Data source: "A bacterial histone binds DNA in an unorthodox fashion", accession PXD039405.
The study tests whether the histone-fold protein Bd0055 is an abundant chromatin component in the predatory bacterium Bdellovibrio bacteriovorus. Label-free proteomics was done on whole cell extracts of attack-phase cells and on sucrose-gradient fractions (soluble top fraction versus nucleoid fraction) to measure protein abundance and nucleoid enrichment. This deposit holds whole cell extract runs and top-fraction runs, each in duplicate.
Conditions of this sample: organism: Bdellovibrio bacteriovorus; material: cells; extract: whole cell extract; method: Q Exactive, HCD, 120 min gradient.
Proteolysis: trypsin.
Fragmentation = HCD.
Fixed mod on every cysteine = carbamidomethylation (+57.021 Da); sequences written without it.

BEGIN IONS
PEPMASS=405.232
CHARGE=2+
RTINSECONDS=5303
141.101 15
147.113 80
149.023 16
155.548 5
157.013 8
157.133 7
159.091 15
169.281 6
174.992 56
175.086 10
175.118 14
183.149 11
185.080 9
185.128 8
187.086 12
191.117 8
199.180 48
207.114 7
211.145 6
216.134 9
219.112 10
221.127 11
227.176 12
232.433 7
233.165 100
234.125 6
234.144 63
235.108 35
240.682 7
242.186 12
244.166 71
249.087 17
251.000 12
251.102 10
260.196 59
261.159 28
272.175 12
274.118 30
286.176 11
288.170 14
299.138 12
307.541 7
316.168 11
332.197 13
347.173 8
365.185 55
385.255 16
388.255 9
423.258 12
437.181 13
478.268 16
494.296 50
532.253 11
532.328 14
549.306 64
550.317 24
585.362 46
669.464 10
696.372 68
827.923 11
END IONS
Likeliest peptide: LFAIMSK
Estimated confidence: 99%
PTMs: none | Monoisotopic mass: 808.4517 Da | Bond coverage: 6 of 6 | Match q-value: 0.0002 | Organism: Bdellovibrio bacteriovorus | Measured neutral mass: 808.449 Da
Peak annotations: 233.165 (a2) | 147.113 (y1) | 696.372 (y6) | 549.306 (y5) | 234.144 (y2) | 365.185 (y3) | 261.159 (b2) | 478.268 (y4) | 332.197 (b3) | 316.168 (internal-AIM) | 216.134 (y2-H2O) | 347.173 (y3-H2O)